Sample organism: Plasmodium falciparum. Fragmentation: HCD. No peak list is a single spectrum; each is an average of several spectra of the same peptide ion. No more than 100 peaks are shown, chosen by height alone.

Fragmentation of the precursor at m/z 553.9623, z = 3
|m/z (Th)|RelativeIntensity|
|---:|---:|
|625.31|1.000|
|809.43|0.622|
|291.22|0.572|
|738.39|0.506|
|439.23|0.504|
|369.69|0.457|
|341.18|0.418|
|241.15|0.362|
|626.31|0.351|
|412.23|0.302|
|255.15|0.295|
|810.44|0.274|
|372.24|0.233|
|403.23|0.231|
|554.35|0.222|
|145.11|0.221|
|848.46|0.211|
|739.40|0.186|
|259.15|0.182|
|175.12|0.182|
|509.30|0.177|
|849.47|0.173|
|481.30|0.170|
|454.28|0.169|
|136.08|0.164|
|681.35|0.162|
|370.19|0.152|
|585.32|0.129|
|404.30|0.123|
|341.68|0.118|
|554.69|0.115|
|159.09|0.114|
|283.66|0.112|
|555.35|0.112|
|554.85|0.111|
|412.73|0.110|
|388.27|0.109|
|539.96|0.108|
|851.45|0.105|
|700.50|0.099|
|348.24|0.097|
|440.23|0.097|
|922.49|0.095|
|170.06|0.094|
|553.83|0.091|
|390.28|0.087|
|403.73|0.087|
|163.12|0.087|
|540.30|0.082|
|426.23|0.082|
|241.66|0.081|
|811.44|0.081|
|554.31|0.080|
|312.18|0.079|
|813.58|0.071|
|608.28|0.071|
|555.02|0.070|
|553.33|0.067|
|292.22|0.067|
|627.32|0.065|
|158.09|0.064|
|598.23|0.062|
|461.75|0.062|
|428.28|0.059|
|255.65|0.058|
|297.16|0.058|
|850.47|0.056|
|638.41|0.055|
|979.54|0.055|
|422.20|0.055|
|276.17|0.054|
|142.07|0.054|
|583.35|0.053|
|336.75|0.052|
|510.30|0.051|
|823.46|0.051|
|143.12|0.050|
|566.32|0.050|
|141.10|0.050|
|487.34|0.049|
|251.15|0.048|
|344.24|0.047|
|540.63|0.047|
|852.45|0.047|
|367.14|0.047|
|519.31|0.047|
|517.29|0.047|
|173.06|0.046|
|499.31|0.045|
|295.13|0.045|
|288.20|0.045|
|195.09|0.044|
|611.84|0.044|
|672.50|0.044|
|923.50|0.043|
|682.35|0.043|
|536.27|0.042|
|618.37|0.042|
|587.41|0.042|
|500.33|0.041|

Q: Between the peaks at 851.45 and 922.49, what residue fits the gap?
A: The residue matching the gap of 71.04 is alanine (A), residue mass 71.04.

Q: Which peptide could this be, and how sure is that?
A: [iTRAQ4plex]-NLHGDGIALWYTR
Reliability: very strong

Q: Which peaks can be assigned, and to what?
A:
immonium Y: 136.08
tag ion: 145.11
y1-NH3: 158.09
immonium W: 159.09
internal GD: 173.06
y1: 175.12
internal HG: 195.09
internal LH: 251.15
b3^2+: 255.15
b3^2+ iso1: 255.65
b1: 259.15
y2: 276.17
b4^2+: 283.66
b5^2+: 341.18
b5^2+ iso1: 341.68
a2: 344.24
internal HGDG: 367.14
b6^2+: 369.69
b6^2+ iso1: 370.19
b2: 372.24
y3-NH3: 422.20
b7^2+: 426.23
y3: 439.23
y3 iso1: 440.23
b8^2+: 461.75
a3: 481.30
b3: 509.30
b3 iso1: 510.30
b4: 566.32
y4-NH3: 608.28
y4: 625.31
y4 iso1: 626.31
y4 iso2: 627.32
b5: 681.35
b5 iso1: 682.35
y6: 809.43
y6 iso1: 810.44
y6 iso2: 811.44
a7: 823.46
b7: 851.45
b7 iso1: 852.45
b8: 922.49
b8 iso1: 923.50
y8: 979.54

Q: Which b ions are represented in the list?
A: b1, b2, b3, b4, b5, b6, b7 and b8.

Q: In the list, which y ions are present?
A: y1, y2, y3, y4, y6 and y8.

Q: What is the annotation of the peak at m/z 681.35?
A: The peak at m/z 681.35 belongs to b5, i.e. the first 5 residues (NLHGD), charge 1+.